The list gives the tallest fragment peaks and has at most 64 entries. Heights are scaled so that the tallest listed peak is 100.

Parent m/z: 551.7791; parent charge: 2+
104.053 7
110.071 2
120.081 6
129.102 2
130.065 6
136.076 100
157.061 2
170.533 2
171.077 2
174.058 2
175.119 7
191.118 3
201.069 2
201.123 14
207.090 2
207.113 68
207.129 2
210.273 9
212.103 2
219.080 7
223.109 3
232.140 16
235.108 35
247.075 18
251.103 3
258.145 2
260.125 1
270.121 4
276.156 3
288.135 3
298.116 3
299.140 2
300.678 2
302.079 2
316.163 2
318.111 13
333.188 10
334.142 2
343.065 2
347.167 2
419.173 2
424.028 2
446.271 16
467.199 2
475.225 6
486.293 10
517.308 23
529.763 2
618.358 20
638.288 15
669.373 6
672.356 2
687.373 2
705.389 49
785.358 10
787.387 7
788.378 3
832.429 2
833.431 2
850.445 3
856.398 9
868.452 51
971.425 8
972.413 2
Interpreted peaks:
y(1)	175.119
y(2)	232.140
y(3)	333.188
y(4)	446.271
y(5)	517.308
y(6)	618.358
y(7)	705.389
y(8)	868.452
b(2)	235.108
y(3)-NH3	316.163
y(6)-H2O(2+)	300.678
y(7)-H2O	687.373
y(8)-H2O	850.445
a(2)	207.113
int YS-CO	223.109
int YS	251.103
int STA	260.125
Y immonium	136.076
Putative peptide: AYYSTAITGR
ID confidence: very high
Elemental formula: C49H75N13O16; Calculated mass: 1101.5455 Da; Error: -1.7 ppm; Share of listed intensity explained: 66%; Bond coverage: 8 of 9; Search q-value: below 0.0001; Order not shown by the fragments: A1-Y2
Further peaks fit a co-eluting peptide: MDAFYQDGR (2+), giving b(2) 247.075, b(3) 318.111, y(3) 347.167, y(4) 475.225, y(5) 638.288, y(6) 785.358, y(7) 856.398, y(8) 971.425

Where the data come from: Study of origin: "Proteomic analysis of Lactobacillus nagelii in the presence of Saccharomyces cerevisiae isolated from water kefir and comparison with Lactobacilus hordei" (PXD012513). Sample details: organism: Liquorilactobacillus hordei; strain: TMW 1.1822; material: whole culture cells; treatment: none (single culture); time: 10 hour; medium: water kefir medium. Enzyme used for proteolysis: trypsin. Peptides were fragmented with HCD and the spectra were recorded on Q Exactive HF.